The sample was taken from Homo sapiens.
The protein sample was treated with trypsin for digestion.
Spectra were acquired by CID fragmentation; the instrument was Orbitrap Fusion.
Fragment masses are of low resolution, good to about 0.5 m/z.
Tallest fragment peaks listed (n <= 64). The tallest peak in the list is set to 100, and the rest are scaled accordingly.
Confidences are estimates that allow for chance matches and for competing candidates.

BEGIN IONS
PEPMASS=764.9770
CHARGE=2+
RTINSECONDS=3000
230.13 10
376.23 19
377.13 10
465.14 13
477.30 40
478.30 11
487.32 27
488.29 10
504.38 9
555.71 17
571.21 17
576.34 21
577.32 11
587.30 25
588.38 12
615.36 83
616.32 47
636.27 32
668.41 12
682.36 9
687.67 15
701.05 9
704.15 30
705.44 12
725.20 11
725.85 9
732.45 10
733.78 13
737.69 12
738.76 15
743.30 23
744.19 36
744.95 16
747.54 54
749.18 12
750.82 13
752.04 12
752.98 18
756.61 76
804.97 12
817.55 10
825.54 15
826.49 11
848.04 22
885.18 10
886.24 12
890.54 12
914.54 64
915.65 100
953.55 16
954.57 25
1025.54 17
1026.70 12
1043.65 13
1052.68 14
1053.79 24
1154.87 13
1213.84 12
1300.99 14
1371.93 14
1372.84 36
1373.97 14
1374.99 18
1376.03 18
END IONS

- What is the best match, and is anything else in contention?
  (+229.16)-SK(+42.01)QPLQVTK(+229.16)
Est. probability: 0.99

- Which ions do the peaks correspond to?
  376.23 (y1); 477.30 (y2); 576.34 (y3); 817.55 (y5); 914.54 (y6); 487.32 (b2); 615.36 (b3); 825.54 (b5); 953.55 (b6); 1052.68 (b7); 1025.54 (y7-NH3); 587.30 (a3); 478.30 (y2 iso1); 488.29 (b2 iso1); 577.32 (y3 iso1); 1026.70 (y7-NH3 iso1)